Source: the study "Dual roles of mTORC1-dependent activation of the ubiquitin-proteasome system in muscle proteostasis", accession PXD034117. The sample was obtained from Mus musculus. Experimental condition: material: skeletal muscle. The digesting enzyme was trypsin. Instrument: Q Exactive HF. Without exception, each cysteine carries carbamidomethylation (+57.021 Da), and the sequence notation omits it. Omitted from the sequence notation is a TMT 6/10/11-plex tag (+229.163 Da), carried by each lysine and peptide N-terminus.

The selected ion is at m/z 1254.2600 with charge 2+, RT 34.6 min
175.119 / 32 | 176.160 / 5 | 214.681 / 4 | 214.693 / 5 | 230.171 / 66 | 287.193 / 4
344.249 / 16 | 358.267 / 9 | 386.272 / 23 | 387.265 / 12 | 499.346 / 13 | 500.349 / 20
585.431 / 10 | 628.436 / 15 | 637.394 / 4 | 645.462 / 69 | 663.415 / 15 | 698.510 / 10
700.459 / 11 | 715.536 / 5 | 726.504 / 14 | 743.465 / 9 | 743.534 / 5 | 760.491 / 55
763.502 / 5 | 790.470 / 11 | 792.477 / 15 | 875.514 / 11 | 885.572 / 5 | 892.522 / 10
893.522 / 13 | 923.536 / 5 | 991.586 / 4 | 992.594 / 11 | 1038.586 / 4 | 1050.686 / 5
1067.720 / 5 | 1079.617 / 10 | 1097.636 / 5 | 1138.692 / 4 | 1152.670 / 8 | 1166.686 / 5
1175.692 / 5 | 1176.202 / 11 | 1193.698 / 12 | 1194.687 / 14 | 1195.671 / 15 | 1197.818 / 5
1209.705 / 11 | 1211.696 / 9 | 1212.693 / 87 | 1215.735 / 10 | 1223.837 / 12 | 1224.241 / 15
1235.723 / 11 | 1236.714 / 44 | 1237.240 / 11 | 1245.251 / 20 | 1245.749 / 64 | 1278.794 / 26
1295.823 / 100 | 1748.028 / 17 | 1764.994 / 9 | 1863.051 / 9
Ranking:
1) RKPLNIDHLSDDKLR: 99%
Molecular formula: C102[13C]12H194N29[15N]3O30 | Calculated monoisotopic mass: 2506.4952 Da | Backbone bonds with an ion: 8 of 14 | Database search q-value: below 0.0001 | Organism: Mus musculus
Identified fragments: y1+ (175.119) | tag ion (230.171) | b1+ (386.272) | y3-NH3+ (628.436) | y3+ (645.462) | a2+ (715.536) | b2-NH3+ (726.504) | y4-NH3+ (743.465) | b2+ (743.534) | y4+ (760.491) | y5+ (875.514) | b5-NH3+ (1050.686) | b5+ (1067.720) | y8-H2O+ (1194.687) | y8-NH3+ (1195.671) | y8+ (1212.693) | p-H2O++ (1245.251) | p-NH3++ (1245.749) | b7-NH3+ (1278.794) | b7+ (1295.823) | b11+ (1748.028) | y13+ (1764.994) | b12+ (1863.051)